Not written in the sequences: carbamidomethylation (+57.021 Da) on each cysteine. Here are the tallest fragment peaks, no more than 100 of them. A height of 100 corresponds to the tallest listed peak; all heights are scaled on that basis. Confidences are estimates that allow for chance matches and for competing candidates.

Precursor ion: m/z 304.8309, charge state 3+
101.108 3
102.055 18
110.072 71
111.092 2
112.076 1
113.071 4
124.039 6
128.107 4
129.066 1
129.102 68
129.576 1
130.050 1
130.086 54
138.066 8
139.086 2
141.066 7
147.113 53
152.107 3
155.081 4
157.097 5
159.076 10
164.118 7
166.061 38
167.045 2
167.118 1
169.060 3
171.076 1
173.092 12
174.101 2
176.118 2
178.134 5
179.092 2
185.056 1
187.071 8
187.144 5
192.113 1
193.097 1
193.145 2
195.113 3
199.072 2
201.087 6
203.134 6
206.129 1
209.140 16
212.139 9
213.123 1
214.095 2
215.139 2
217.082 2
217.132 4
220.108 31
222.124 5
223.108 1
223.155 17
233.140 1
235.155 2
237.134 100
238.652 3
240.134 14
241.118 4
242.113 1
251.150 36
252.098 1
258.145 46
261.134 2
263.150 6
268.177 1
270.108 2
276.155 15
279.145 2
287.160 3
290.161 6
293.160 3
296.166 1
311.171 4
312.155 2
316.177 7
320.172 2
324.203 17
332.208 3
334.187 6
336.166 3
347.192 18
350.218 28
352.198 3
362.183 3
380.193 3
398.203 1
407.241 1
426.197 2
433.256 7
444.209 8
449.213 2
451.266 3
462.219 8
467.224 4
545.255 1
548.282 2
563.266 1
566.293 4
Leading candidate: VHLTDAEK - very strong, 99%
Theoretical neutral mass: 911.4712 Da
Matched intensity: 70%
Backbone bonds with an ion: 6 of 7
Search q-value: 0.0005
Precursor neutral mass: 911.471 Da
Residues the ladder does not order: V1-H2
Marked peaks:
mz,ion
101.108,immonium K
102.055,immonium E
110.072,immonium H
129.102,y1-H2O
129.576,y2-H2O(2+)
130.086,y1-NH3
147.113,y1
159.076,internal DA-CO
173.092,internal AE-CO
174.101,y3(2+)
187.071,internal DA
187.144,internal LT-CO
199.072,internal TD-H2O
201.087,internal AE
209.140,a2
215.139,internal LT
217.082,internal TD
217.132,b4-H2O(2+)
223.155,internal HL-CO
237.134,b2
251.150,internal HL
258.145,y2-H2O
276.155,y2
332.208,b3-H2O
334.187,internal HLT-H2O
347.192,y3
350.218,b3
352.198,internal HLT
398.203,y7-H2O(2+)
433.256,b4-H2O
444.209,y4-H2O
451.266,b4
462.219,y4
467.224,internal HLTD
545.255,y5-H2O
548.282,b5-H2O
563.266,y5
566.293,b5

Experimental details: The sample under study is from Rattus norvegicus. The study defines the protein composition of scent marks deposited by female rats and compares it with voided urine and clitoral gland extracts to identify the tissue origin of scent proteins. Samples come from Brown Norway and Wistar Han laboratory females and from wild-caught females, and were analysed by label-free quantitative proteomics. The sample: method: nanoLC-MS/MS, data-dependent acquisition, label-free. Proteins were cut into peptides with trypsin.